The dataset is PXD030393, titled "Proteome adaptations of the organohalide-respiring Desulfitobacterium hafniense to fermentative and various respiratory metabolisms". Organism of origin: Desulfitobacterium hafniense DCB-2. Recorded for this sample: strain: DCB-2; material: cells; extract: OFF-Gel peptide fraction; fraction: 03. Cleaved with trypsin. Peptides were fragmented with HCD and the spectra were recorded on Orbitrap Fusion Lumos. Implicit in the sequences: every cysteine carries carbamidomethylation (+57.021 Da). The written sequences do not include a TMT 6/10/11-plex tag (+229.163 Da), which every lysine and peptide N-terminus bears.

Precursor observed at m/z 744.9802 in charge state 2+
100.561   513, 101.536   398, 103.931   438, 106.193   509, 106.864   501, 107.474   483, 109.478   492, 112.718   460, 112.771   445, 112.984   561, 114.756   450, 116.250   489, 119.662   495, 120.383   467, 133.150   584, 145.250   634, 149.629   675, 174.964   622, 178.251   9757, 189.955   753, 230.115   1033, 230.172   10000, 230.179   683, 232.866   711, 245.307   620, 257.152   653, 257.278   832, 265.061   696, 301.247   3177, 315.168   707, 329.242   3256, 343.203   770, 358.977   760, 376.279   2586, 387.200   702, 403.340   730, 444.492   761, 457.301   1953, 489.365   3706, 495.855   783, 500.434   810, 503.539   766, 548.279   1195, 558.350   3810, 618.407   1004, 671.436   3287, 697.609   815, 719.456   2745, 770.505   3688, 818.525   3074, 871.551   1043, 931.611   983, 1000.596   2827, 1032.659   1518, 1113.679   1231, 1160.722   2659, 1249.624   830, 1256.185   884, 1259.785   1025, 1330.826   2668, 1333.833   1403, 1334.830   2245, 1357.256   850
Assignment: VQTIVTELK (0.99)
Mods: only the fixed ones; Chemical formula: C62[13C]8H123N13[15N]2O19; Theoretical neutral mass: 1487.9329 Da; Precursor error: +8.7 ppm; Explained intensity: 56%; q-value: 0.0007; Species: Desulfitobacterium hafniense; Order not shown by the fragments: none
Fragment assignments: tag ion (230.172), b3 (558.350), y2 (489.365), b5 (770.505), b4 (671.436), b1 (329.242), a1 (301.247), y5 (818.525), b7 (1000.596), y4 (719.456), y8 (1160.722), y1 (376.279), b2 (457.301), y7 (1032.659), b8 (1113.679), b6 (871.551), internal QT (230.115), y3 (618.407), y6 (931.611), internal QTI (343.203)